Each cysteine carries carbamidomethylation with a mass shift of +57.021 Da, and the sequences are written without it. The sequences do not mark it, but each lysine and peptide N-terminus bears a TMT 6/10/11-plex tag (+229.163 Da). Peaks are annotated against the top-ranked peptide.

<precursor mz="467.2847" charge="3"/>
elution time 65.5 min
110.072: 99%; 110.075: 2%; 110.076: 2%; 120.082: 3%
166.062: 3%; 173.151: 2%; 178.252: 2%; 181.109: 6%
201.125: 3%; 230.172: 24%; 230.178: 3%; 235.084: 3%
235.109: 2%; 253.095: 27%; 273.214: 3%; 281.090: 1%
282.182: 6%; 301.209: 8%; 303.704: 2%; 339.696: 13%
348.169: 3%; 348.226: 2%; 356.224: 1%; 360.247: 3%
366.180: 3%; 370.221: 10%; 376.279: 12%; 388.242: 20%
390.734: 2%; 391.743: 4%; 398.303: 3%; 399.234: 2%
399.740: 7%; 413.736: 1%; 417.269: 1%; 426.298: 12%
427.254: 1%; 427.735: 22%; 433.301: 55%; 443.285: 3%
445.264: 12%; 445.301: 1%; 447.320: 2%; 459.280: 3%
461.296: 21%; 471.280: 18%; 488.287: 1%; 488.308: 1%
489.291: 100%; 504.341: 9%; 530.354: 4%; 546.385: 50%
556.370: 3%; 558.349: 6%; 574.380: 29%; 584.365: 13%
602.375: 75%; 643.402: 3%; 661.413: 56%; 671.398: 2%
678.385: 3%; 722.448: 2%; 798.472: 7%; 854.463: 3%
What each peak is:
m/z 376.279: y(1)
m/z 433.301: y(2)
m/z 546.385: y(3)
m/z 661.413: y(4)
m/z 798.472: y(5)
m/z 399.740: y(5)++
m/z 301.209: b(1)
m/z 388.242: b(2)
m/z 489.291: b(3)
m/z 602.375: b(4)
m/z 370.221: b(5)++
m/z 854.463: b(6)
m/z 427.735: b(6)++
m/z 643.402: y(4)-H2O
m/z 390.734: y(5)-H2O++
m/z 471.280: b(3)-H2O
m/z 584.365: b(4)-H2O
m/z 273.214: a(1)
m/z 360.247: a(2)
m/z 461.296: a(3)
m/z 574.380: a(4)
m/z 253.095: int(HD)
m/z 366.180: int(IHD)
m/z 110.072: imm H
m/z 230.172: cleaved tag
Peptide: ASTIHDLGK (99%)
PTMs: only the fixed ones | Molecular formula: C56[13C]8H108N14[15N]2O18 | Mass error: +6.1 ppm | Share of listed intensity explained: 83% | Cleavages seen: 8 of 8 | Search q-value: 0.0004 | Source protein: CRISPR-associated HD domain protein (Dhaf_2186, B8FSK9) | Position in protein: 53-61 | Species: Desulfitobacterium hafniense | Residues the ladder does not order: none

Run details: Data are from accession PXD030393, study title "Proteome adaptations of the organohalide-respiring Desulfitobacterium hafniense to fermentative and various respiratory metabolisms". Material from Desulfitobacterium hafniense DCB-2 was analysed. Experimental condition: strain: DCB-2; material: cells; extract: OFF-Gel peptide fraction; fraction: 09. Digest: trypsin. Instrument and fragmentation method: Orbitrap Fusion Lumos, HCD.